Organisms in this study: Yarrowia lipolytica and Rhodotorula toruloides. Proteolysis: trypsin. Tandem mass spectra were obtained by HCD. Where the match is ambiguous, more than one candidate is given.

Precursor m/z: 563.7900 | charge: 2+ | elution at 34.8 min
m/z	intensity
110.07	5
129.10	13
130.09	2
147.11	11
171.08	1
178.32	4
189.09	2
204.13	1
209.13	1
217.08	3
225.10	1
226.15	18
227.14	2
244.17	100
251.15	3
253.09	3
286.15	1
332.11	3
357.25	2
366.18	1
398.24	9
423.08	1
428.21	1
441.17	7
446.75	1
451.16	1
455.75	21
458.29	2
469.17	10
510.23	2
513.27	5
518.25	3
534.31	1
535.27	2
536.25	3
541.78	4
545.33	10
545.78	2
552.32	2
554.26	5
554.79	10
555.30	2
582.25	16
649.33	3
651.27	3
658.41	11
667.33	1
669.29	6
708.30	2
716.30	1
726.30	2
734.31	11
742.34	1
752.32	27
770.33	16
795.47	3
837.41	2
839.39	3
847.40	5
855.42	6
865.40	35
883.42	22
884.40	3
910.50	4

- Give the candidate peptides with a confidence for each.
    TDDHLSTIPK [99%]

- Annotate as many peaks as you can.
  110.07: immonium H
129.10: y1-H2O
130.09: y1-NH3
147.11: y1
189.09: a2
217.08: b2
225.10: DH-CO internal
226.15: y2-H2O
227.14: y2-NH3
244.17: y2
251.15: HL internal
253.09: DH internal
332.11: b3
357.25: y3
366.18: DHL internal
398.24: y7^2+
441.17: a4
446.75: y8-H2O^2+
451.16: b4-H2O
455.75: y8^2+
458.29: y4
469.17: b4
513.27: y9^2+
545.33: y5
554.26: a5
554.79: precursor-H2O^2+
582.25: b5
651.27: b6-H2O
658.41: y6
669.29: b6
742.34: a7
752.32: b7-H2O
770.33: b7
795.47: y7
855.42: a8
865.40: b8-H2O
883.42: b8
910.50: y8

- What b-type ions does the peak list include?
  b2, b3, b4, b5, b6, b7 and b8.

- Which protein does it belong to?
  U3 snoRNP-associated protein Rrp5 (Rt10032_c05g2215, A0A511KCU5, Rhodotorula toruloides), residues 514 to 523 (shared; other genes: 3).

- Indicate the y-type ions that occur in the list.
  y1, y2, y3, y4, y5, y6, y7, y8 and y9.